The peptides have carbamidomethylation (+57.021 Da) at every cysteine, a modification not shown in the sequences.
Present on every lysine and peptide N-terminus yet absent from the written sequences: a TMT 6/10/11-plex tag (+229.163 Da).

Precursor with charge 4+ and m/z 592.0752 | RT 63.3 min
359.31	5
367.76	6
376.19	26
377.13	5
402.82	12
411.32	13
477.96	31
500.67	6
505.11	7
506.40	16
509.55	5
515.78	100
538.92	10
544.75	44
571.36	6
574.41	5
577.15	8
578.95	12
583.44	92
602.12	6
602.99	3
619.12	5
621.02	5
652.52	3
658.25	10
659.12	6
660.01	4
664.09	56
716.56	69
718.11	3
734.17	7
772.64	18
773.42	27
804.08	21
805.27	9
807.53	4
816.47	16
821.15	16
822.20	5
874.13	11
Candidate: KLGEMWNNLSDNEK
Confidence: near certain, 99%
Elemental formula: C95[13C]12H172N23[15N]3O31S; Precursor error: +0.0 ppm; Intensity explained: 29%; Bond coverage: 6 of 13; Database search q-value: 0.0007; Protein match: High mobility group protein B3 (Hmgb3, O54879); Residues: 126-139; Species: Mus musculus; Order not shown by the fragments: K1-N8
Matched peaks: 376.19 [y1], 377.13 [y1 M+1], 411.32 [y5^2], 505.11 [y2], 619.12 [y3], 716.56 [b8^2], 734.17 [y4], 773.42 [b9^2], 816.47 [b10^2], 821.15 [y5], 822.20 [y5 M+1], 874.13 [b11^2]

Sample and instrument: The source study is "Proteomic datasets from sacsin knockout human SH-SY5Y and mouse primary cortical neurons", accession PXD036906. In terms of species, the sample is from Mus musculus. The sample was digested using trypsin. Fragmentation used: CID. Fragments were measured at unit resolution, so match them within 0.5 m/z.